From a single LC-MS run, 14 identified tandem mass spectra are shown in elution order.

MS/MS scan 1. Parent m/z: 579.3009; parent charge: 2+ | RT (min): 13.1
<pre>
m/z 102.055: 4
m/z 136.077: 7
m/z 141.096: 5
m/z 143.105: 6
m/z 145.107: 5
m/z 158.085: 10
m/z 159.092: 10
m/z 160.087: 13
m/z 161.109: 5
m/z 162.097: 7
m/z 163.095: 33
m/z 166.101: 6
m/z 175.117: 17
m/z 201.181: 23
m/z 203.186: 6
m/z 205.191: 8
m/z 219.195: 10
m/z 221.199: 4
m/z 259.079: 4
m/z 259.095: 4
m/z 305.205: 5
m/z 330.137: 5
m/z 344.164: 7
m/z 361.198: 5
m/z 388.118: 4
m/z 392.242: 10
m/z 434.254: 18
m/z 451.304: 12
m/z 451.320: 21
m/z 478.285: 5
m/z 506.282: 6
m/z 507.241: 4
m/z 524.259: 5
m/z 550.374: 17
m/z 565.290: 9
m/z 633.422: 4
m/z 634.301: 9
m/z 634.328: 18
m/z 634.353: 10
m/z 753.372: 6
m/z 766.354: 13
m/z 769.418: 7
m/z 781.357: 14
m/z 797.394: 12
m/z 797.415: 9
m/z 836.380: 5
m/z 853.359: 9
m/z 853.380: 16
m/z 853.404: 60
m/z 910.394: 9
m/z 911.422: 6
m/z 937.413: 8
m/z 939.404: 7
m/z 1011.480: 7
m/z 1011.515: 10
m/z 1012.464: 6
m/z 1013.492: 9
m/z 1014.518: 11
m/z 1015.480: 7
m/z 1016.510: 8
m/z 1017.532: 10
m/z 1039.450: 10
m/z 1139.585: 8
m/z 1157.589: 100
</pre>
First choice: (itraq8)-SGGQYWR, fairly high, 90%
Precursor mass error: -5.1 ppm
Matched intensity: 29%
Backbone bonds with an ion: 5 of 6
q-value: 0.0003
Precursor neutral mass: 1156.587 Da
Peak labels: y1 (175.117), y2 (361.198), y3 (524.259), y6 (766.354), b1 (392.242), b3 (506.282), b4 (634.353), b5 (797.415), y2-NH3 (344.164), y3-NH3 (507.241), a3 (478.285), precursor (1157.589), immonium Y (136.077), immonium W (159.092)

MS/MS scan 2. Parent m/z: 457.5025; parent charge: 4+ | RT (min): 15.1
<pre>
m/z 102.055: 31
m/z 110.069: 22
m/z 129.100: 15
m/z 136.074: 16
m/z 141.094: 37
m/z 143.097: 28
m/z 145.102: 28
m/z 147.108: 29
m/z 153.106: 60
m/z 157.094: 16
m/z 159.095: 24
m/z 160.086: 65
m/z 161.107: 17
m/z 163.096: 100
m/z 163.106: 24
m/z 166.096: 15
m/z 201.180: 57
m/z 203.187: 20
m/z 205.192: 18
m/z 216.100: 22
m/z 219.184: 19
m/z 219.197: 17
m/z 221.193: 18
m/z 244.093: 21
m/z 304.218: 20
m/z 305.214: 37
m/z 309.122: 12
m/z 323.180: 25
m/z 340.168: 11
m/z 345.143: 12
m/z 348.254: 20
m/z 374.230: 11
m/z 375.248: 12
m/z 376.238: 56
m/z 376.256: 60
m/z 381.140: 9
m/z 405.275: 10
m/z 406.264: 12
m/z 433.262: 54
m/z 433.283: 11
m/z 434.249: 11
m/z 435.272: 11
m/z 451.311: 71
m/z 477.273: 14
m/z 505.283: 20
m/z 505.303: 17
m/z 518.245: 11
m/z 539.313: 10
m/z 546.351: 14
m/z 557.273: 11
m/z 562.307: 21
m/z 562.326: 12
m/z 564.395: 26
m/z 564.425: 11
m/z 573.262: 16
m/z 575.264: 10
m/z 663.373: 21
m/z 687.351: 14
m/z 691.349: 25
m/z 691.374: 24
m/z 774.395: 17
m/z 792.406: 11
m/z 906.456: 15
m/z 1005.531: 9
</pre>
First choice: (itraq8)-AEGETNEVEIK(itraq8), high, 99%
Precursor mass error: -4.0 ppm
Matched intensity: 21%
Backbone bonds with an ion: 8 of 10
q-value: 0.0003
Precursor neutral mass: 1825.981 Da
Peak labels: y1 (451.311), y2 (564.395), b1 (376.256), b2 (505.283), b3 (562.307), b4 (691.349), b5 (792.406), b6 (906.456), b5-H2O (774.395), a1 (348.254), immonium E (102.055)

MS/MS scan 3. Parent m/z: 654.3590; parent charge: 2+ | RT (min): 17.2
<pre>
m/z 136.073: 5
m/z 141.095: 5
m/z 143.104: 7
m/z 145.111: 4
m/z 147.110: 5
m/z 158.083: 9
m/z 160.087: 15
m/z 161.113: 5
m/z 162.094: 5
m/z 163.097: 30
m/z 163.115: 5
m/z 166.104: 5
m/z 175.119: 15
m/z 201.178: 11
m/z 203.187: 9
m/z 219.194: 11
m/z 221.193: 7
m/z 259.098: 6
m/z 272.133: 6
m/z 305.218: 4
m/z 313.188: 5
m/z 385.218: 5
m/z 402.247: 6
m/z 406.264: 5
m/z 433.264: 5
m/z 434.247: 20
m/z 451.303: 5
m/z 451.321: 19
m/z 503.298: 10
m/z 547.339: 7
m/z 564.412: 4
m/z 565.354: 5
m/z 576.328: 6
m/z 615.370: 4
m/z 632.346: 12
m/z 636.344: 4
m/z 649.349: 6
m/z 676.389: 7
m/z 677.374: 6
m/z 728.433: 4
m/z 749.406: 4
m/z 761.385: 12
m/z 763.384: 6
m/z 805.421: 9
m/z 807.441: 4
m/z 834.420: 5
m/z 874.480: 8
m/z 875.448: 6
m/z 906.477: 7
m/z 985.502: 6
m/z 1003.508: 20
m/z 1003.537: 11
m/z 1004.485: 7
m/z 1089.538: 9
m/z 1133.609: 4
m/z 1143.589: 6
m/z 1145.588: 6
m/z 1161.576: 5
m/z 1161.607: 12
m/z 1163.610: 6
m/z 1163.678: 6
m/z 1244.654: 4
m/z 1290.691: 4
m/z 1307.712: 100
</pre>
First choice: (itraq8)-ELEETINR, high, 99%
Precursor mass error: -0.1 ppm
Matched intensity: 40%
Backbone bonds with an ion: 6 of 7
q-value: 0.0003
Precursor neutral mass: 1306.703 Da
Peak labels: y1 (175.119), y3 (402.247), y4 (503.298), y5 (632.346), y6 (761.385), y7 (874.480), b1 (434.247), b2 (547.339), b3 (676.389), b4 (805.421), b5 (906.477), b7 (1133.609), y2-NH3 (272.133), y3-NH3 (385.218), a1 (406.264), precursor (1307.712)

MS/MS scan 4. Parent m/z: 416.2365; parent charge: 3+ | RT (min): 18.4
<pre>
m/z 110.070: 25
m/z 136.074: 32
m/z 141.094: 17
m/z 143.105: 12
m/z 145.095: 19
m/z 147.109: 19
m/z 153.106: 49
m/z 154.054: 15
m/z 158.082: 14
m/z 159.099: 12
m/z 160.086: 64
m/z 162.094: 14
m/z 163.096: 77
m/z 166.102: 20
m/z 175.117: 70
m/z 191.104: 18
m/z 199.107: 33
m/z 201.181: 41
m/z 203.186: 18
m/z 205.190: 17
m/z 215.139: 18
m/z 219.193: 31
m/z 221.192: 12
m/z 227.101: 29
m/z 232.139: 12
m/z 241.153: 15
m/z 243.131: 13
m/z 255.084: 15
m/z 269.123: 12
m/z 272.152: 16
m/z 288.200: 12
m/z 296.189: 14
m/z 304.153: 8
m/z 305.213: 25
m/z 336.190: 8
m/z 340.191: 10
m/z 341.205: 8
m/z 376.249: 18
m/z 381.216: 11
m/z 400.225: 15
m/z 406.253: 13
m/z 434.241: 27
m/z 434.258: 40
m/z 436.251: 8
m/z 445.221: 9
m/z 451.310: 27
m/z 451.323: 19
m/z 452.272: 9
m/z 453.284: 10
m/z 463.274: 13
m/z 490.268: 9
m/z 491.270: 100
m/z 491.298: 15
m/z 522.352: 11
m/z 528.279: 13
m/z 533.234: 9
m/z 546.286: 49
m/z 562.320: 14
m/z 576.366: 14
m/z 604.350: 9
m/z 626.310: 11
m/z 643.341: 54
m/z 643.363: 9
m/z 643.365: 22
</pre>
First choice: (itraq8)-EGLPEIER, fairly high, 95%
Precursor mass error: +0.4 ppm
Matched intensity: 30%
Backbone bonds with an ion: 5 of 7
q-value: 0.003
Precursor neutral mass: 1245.688 Da
Peak labels: y1 (175.117), y4 (546.286), y5 (643.341), b1 (434.258), b2 (491.270), b3 (604.350), y3-NH3 (400.225), y4-H2O (528.279), y5-NH3 (626.310), a1 (406.253), a2 (463.274), a3 (576.366), tag ion (305.213)

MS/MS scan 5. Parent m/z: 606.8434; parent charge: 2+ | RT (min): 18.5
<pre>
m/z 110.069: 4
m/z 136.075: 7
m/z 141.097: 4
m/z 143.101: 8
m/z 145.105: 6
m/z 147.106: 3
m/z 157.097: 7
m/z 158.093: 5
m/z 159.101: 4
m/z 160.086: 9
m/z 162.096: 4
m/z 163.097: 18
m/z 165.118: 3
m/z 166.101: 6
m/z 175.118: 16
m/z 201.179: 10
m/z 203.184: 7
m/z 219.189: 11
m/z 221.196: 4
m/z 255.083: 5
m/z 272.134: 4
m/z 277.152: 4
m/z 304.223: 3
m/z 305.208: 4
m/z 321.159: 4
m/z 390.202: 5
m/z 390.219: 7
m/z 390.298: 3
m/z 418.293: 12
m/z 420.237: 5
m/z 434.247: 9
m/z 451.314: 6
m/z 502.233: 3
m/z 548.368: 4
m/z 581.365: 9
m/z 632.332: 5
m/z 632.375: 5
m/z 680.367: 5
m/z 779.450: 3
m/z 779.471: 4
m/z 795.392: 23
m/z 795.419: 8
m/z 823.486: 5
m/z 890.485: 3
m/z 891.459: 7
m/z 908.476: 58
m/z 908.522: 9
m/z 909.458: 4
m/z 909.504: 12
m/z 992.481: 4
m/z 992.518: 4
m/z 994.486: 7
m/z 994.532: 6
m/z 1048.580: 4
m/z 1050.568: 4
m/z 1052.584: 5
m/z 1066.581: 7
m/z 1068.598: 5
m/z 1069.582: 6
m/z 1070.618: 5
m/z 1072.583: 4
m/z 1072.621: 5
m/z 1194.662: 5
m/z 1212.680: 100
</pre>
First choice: (itraq8)-LYIETNR, fairly high, 95%
Precursor mass error: -7.8 ppm
Matched intensity: 37%
Backbone bonds with an ion: 4 of 6
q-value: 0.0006
Precursor neutral mass: 1211.672 Da
Peak labels: y1 (175.118), y3 (390.202), y5 (632.332), y6 (795.392), b1 (418.293), b2 (581.365), b4 (823.486), y1-NH3 (158.093), y2-NH3 (272.134), y4-NH3 (502.233), a1 (390.298), precursor (1212.680), immonium Y (136.075), tag ion (305.208)

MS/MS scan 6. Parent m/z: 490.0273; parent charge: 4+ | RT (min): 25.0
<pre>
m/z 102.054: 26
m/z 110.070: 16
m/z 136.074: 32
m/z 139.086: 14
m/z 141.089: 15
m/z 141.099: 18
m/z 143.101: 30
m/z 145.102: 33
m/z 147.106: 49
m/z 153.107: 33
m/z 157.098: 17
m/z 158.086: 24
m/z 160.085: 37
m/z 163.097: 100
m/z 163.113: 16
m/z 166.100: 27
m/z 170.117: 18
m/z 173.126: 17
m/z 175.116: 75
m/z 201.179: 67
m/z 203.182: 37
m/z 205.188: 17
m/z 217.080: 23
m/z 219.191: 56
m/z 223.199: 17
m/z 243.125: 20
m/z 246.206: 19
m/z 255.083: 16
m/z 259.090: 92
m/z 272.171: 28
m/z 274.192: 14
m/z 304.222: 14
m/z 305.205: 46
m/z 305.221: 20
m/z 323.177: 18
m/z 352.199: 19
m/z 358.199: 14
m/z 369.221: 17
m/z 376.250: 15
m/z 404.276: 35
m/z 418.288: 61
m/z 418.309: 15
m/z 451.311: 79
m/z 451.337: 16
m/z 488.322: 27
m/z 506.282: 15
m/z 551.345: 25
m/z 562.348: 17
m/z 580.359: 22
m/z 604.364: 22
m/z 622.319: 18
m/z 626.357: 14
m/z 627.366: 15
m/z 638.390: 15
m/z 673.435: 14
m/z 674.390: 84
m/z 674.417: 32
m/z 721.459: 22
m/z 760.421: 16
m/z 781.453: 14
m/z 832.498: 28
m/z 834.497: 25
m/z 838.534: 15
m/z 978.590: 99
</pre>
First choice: (itraq8)-LATTVTDEELEK(itraq8), fairly high, 90%
Precursor mass error: -3.9 ppm
Matched intensity: 11%
Backbone bonds with an ion: 3 of 11
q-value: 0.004
Precursor neutral mass: 1956.080 Da
Peak labels: y1 (451.311), y2 (580.359), b1 (418.288), y2-H2O (562.348), immonium E (102.054)

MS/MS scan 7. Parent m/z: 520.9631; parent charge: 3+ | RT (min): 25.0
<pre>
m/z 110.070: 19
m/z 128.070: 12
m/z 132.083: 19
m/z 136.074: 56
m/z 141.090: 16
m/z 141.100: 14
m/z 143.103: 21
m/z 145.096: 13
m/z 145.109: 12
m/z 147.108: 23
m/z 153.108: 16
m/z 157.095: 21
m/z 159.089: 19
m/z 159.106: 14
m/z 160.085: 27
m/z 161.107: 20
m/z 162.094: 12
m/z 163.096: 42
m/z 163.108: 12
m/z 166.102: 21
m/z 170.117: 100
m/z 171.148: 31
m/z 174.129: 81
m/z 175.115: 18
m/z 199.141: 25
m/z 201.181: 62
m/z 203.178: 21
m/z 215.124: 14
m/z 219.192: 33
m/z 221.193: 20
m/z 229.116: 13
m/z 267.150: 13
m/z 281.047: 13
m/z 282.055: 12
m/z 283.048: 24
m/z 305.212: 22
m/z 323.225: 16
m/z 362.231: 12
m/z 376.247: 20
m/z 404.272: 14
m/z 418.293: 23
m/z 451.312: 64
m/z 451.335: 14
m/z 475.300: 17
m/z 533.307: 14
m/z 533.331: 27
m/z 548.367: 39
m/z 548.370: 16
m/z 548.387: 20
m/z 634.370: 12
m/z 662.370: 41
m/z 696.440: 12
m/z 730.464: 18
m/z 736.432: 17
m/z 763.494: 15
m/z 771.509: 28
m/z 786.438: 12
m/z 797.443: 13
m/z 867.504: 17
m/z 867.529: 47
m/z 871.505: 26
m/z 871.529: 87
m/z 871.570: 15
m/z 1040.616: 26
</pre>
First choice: (itraq8)-LDEIDGYK(itraq8), fairly high, 90%
Precursor mass error: +1.2 ppm
Matched intensity: 16%
Backbone bonds with an ion: 5 of 7
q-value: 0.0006
Precursor neutral mass: 1559.867 Da
Peak labels: y1 (451.312), y4 (786.438), b1 (418.293), b2 (533.331), b3 (662.370), a3 (634.370), immonium Y (136.074), tag ion (305.212)

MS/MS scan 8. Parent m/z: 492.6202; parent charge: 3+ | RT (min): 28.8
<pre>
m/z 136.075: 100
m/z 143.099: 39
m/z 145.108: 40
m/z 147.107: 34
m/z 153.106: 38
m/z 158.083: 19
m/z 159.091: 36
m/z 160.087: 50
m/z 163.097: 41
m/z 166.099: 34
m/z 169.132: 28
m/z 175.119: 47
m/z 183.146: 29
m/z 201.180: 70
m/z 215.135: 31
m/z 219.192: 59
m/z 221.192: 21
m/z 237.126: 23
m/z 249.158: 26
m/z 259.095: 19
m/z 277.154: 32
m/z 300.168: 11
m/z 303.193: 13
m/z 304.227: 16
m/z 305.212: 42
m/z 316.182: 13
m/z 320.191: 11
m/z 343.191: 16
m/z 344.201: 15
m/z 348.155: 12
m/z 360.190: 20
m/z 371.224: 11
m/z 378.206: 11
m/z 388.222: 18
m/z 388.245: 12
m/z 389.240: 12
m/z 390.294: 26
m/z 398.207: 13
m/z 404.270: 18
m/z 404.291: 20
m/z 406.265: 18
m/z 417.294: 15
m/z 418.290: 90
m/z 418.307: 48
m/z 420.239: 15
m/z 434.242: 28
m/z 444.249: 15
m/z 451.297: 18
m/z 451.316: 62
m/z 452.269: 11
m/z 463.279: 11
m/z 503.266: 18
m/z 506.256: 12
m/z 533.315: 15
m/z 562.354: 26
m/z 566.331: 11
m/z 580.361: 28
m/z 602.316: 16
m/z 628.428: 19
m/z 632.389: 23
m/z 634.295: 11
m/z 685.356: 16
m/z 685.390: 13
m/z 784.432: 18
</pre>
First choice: (itraq8)-LPIVM(ox)VDVNR, fairly high, 90%
Precursor mass error: -6.5 ppm
Matched intensity: 17%
Backbone bonds with an ion: 6 of 9
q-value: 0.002
Precursor neutral mass: 1474.839 Da
Peak labels: y1 (175.119), y3 (388.222), y4 (503.266), y5 (602.316), b1 (418.290), b3 (628.428), y6-CH4SO (685.356), a1 (390.294), tag ion (305.212)

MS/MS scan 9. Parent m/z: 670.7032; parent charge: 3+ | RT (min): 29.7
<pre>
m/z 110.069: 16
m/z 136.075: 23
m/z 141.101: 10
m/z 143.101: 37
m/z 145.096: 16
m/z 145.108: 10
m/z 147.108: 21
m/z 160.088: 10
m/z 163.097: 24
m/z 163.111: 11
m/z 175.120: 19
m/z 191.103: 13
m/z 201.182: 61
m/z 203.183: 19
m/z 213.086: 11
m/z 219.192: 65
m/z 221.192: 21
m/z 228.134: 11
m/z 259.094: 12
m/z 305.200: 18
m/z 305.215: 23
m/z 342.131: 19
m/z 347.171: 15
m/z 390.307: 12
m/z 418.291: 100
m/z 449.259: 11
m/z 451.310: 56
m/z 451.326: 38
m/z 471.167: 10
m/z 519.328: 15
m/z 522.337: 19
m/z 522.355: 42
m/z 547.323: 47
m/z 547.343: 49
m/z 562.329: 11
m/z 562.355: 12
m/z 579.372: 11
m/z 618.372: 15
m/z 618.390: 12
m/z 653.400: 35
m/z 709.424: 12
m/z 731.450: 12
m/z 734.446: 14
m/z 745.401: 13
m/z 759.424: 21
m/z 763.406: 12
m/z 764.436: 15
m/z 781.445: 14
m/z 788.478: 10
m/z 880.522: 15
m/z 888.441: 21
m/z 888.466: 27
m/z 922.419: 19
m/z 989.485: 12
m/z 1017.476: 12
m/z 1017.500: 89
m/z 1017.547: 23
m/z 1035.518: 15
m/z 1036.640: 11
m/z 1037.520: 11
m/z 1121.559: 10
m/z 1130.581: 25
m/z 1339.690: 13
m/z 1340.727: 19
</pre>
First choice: (itraq8)-LEPDEEIVQMAK(itraq8), high, 99%
Precursor mass error: -4.3 ppm
Matched intensity: 38%
Backbone bonds with an ion: 10 of 11
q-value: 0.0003
Precursor neutral mass: 2009.088 Da
Peak labels: y1 (451.326), y2 (522.355), y3 (653.400), y4 (781.445), y5 (880.522), b1 (418.291), b2 (547.343), b4 (759.424), b5 (888.466), b6 (1017.500), b7 (1130.581), y4-NH3 (764.436), b9-H2O (1339.690), a1 (390.307), internal EPD (342.131), tag ion (305.215)

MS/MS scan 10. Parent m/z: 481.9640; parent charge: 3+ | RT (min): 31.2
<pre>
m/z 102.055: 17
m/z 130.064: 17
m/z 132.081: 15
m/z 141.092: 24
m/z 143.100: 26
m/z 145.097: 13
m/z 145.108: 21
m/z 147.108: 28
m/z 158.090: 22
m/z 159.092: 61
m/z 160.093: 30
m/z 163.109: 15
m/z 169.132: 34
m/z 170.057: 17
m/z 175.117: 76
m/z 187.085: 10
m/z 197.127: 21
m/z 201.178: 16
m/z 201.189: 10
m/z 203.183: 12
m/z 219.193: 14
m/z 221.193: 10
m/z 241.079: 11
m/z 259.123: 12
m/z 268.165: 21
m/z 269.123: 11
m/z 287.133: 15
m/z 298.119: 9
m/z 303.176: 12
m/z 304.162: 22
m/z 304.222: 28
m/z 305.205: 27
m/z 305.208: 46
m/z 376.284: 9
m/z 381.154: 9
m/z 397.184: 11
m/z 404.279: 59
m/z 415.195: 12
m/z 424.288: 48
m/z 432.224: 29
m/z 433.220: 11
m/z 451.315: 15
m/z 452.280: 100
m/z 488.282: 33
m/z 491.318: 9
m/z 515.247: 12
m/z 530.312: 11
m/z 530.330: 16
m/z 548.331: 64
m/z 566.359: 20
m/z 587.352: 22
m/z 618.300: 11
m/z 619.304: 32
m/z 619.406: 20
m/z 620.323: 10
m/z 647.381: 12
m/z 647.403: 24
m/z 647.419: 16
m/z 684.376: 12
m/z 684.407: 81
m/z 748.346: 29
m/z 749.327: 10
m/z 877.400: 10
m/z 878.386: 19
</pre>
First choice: (itraq8)-VSGVLPVALER, high, 99%
Precursor mass error: -4.3 ppm
Matched intensity: 34%
Backbone bonds with an ion: 9 of 10
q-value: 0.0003
Precursor neutral mass: 1442.870 Da
Peak labels: y1 (175.117), y2 (304.162), y4 (488.282), y5 (587.352), y6 (684.407), b1 (404.279), b2 (491.318), b3 (548.331), b4 (647.403), y1-NH3 (158.090), y2-NH3 (287.133), b3-H2O (530.330), a1 (376.284), a4 (619.406), internal PVA (268.165), immonium E (102.055)

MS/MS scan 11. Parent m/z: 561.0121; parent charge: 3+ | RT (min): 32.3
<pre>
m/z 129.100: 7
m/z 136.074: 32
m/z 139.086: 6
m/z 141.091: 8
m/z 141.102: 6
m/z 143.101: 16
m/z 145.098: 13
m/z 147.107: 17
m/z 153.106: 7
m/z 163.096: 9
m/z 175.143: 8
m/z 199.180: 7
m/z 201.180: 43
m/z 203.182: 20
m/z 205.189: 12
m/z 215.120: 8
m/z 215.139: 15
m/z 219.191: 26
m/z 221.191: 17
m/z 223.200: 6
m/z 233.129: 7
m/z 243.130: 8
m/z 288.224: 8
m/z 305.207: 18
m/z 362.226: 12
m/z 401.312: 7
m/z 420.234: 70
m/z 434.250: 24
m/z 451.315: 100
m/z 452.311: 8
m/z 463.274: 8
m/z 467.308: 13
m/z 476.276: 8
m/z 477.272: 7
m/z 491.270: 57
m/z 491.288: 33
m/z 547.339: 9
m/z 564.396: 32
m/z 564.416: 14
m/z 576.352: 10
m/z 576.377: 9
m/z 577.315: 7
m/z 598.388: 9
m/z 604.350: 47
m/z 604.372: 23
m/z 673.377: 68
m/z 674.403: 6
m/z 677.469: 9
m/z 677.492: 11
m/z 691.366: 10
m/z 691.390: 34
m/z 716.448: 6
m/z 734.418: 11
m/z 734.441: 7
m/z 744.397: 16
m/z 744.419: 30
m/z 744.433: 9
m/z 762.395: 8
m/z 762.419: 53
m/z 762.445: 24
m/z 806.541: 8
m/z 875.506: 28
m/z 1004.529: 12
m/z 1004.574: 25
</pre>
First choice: (itraq8)-DAISAIEIIK(itraq8), high, 99%
Precursor mass error: -8.2 ppm
Matched intensity: 48%
Backbone bonds with an ion: 9 of 9
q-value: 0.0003
Precursor neutral mass: 1680.014 Da
Peak labels: y1 (451.315), y2 (564.396), y3 (677.492), y4 (806.541), b1 (420.234), b2 (491.270), b3 (604.372), b4 (691.390), b5 (762.419), b6 (875.506), b7 (1004.574), b4-H2O (673.377), b5-H2O (744.419), a2 (463.274), a3 (576.377), internal IE-CO (215.139), internal IE (243.130)

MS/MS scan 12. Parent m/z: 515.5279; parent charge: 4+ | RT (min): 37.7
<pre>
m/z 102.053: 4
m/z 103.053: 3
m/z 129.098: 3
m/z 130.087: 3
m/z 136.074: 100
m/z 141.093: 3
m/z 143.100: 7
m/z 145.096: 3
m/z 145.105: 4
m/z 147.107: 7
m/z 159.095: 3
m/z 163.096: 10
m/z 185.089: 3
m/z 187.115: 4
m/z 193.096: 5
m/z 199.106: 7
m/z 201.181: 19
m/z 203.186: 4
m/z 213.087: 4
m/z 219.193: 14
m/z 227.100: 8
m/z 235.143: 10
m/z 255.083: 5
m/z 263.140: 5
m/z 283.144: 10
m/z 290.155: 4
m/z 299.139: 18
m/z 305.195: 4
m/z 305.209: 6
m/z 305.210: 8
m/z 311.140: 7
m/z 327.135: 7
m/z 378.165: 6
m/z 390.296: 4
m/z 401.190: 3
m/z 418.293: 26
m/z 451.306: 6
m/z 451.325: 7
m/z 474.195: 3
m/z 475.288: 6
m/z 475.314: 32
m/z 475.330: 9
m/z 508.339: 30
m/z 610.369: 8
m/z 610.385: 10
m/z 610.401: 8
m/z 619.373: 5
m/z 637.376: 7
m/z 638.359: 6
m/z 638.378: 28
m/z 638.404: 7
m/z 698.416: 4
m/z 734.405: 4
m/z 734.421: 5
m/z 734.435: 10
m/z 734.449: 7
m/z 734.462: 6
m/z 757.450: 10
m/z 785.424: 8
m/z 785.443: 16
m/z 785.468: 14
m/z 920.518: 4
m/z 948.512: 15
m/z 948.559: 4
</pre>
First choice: (itraq8)-LGYFYYVDPEGK(itraq8), high, 99%
Precursor mass error: -4.8 ppm
Matched intensity: 62%
Backbone bonds with an ion: 9 of 11
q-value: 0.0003
Precursor neutral mass: 2058.082 Da
Peak labels: y1 (451.325), y2 (508.339), y3 (637.376), y4 (734.435), b1 (418.293), b2 (475.314), b3 (638.378), b4 (785.443), b5 (948.512), y3-H2O (619.373), a1 (390.296), a3 (610.385), a4 (757.450), a5 (920.518), internal DP-CO (185.089), internal PE-CO (199.106), internal DP (213.087), internal PE (227.100), internal YF-CO (283.144), internal YY-CO (299.139), internal YF (311.140), internal YY (327.135), internal YVD (378.165), immonium E (102.053), immonium Y (136.074), tag ion (305.210)

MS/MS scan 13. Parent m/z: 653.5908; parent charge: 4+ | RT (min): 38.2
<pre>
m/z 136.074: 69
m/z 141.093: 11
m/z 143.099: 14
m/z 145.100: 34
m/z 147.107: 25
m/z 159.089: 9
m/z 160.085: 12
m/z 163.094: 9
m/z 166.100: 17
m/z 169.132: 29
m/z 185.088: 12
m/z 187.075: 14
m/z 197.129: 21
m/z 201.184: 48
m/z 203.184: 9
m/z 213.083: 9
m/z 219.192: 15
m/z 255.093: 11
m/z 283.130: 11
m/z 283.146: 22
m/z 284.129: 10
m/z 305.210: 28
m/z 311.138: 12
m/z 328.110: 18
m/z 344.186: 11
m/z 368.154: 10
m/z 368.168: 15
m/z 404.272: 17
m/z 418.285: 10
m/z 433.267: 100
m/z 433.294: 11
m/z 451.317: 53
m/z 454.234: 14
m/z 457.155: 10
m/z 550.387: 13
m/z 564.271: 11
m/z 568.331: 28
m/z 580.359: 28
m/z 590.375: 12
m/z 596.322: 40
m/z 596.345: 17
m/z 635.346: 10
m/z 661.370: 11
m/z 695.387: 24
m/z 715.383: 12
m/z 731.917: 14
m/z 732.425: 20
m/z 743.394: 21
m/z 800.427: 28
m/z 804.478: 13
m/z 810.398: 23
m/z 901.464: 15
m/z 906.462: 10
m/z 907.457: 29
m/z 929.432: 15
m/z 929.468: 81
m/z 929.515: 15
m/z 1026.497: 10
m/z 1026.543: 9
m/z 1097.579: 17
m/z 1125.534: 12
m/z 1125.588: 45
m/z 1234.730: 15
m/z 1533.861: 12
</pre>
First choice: (itraq8)-QYFGEPVFYGVIPDDEK(itraq8), high, 99%
Precursor mass error: -4.8 ppm
Matched intensity: 53%
Backbone bonds with an ion: 11 of 16
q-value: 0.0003
Precursor neutral mass: 2610.334 Da
Peak labels: y1 (451.317), y2 (580.359), y3 (695.387), y4 (810.398), y5 (907.457), y5++ (454.234), y13++ (906.462), b1 (433.267), b2 (596.345), b3 (743.394), b4 (800.427), b5 (929.468), b7 (1125.588), a2 (568.331), a5 (901.464), internal PV-CO (169.132), internal PV (197.129), internal YF (311.138), internal PDD (328.110), internal PDDE (457.155), immonium Y (136.074), tag ion (305.210)

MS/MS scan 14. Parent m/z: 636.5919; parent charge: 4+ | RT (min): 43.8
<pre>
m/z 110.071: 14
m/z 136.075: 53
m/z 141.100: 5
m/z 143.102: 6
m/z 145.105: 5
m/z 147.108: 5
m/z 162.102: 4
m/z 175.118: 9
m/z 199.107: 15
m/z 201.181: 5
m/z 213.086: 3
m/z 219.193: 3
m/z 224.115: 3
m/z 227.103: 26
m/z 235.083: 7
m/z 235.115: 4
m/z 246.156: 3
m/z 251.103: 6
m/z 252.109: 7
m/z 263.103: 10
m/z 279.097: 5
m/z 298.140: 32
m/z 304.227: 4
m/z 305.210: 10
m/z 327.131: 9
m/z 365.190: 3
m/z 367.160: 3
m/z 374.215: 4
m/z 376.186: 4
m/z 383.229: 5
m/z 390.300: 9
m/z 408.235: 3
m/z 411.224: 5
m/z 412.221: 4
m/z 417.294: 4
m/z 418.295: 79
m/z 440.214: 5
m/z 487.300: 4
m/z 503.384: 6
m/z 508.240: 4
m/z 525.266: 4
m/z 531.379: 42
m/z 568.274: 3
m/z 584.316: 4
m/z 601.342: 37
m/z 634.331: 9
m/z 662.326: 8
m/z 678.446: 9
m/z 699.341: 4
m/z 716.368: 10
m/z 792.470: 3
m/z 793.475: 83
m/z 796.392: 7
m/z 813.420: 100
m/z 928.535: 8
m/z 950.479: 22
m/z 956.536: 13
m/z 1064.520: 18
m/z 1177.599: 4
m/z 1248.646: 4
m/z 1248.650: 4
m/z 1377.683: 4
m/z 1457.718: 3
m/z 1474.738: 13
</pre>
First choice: (itraq8)-LIFDYLPEALNHPDNLQAR, high, 99%
Precursor mass error: -4.0 ppm
Matched intensity: 88%
Backbone bonds with an ion: 18 of 18
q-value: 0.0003
Precursor neutral mass: 2542.338 Da
Peak labels: y1 (175.118), y2 (246.156), y3 (374.215), y4 (487.300), y5 (601.342), y6 (716.368), y7 (813.420), y8 (950.479), y9 (1064.520), y10 (1177.599), y11 (1248.646), y12 (1377.683), y13 (1474.738), b1 (418.295), b2 (531.379), b3 (678.446), b4 (793.475), b5 (956.536), y5-NH3 (584.316), y6-NH3 (699.341), y7-NH3 (796.392), y13-NH3 (1457.718), a1 (390.300), a2 (503.384), internal PE-CO (199.107), internal PD (213.086), internal NH-CO (224.115), internal PE (227.103), internal DY-CO (251.103), internal NH (252.109), internal FD (263.103), internal DY (279.097), internal PEA (298.140), internal PDN (327.131), internal LNH (365.190), internal IFD (376.186), internal LPEA (411.224), internal PDNL (440.214), internal PEALN (525.266), internal PDNLQ (568.274), internal PEALNH (662.326), immonium H (110.071), immonium Y (136.075), tag ion (305.210)

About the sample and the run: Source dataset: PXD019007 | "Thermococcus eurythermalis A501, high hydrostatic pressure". In terms of species, the sample is from Thermococcus eurythermalis. Sample details: strain: A501; material: cells; medium: Thermococcales rich medium; genome: CP008887-CP008888. Protein digestion was performed with trypsin. Instrument used: TripleTOF 5600.